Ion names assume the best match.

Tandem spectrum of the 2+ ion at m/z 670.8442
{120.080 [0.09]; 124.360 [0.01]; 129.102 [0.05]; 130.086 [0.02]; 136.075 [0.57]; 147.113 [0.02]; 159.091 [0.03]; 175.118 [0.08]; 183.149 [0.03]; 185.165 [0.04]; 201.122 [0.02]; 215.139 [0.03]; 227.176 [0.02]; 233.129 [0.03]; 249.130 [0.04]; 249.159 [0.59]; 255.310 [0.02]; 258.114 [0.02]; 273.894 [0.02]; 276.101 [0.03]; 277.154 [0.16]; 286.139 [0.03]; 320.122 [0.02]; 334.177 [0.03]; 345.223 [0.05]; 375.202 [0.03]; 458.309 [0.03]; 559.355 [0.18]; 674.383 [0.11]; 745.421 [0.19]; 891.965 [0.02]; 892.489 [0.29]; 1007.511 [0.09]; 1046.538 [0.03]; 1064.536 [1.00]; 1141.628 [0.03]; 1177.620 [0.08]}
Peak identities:
175.118 y1+
345.223 y3+
458.309 y4+
559.355 y5+
674.383 y6+
745.421 y7+
892.489 y8+
1007.511 y9+
1064.536 y10+
1177.620 y11+
277.154 b2+
334.177 b3+
249.159 a2+
215.139 int TL
286.139 int LGD
320.122 int GDF
120.080 imm F
136.075 imm Y
Call: YLGDFADTLGLR
Confidence in the match: almost certain, 99%
Molecular formula: C61H93N15O19
Precursor error: -2.5 ppm
Matched intensity: 88%
Cleavages seen: 10 of 11
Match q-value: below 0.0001
Protein's organism: Homo sapiens
Observed mass: 1339.674 Da
Stretches of unproven order: G10-L11

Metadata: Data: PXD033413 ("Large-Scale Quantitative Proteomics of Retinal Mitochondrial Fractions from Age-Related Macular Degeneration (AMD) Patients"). Sample from Homo sapiens. Experimental condition: material: retinal pigment epithelium, organelle-enriched fraction; clinical group: no AMD (Minnesota Grading System stage 1). enzyme=trypsin. The experiment used Orbitrap Fusion Lumos as its mass spectrometer.